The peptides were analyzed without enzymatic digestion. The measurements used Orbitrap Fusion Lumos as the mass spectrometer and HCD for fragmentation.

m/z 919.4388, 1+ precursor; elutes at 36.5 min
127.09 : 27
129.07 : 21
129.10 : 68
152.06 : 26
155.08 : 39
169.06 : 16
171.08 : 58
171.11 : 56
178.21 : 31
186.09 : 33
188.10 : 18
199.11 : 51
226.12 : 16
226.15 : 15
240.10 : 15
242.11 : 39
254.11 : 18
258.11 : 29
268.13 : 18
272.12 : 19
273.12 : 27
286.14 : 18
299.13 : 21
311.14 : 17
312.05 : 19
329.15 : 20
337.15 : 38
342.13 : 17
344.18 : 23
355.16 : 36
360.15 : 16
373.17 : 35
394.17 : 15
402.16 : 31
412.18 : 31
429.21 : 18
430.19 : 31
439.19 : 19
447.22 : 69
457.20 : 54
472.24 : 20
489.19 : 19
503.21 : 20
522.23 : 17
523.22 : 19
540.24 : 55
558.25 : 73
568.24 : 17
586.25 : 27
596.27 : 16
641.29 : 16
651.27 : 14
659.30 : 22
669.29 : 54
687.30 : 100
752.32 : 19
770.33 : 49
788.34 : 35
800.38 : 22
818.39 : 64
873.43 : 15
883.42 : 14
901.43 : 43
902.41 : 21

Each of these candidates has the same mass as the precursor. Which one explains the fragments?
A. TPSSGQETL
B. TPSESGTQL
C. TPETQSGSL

A.

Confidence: 99%
Identified fragments:
mz,ion
171.11,a2
186.09,int. GQ
199.11,b2
240.10,int. QE-H2O
254.11,int. PSS-H2O
258.11,int. QE
272.12,int. PSS
273.12,int. SGQ
286.14,b3
329.15,int. PSSG
344.18,y3-H2O
355.16,b4-H2O
360.15,int. SSGQ
373.17,b4
402.16,int. SGQE
412.18,b5-H2O
430.19,b5
457.20,int. PSSGQ
472.24,y4-H2O
540.24,b6-H2O
558.25,b6
586.25,int. PSSGQE
659.30,a7
669.29,b7-H2O
687.30,b7
770.33,b8-H2O
788.34,b8
800.38,y8-H2O
818.39,y8
901.43,precursor-H2O
902.41,precursor-NH3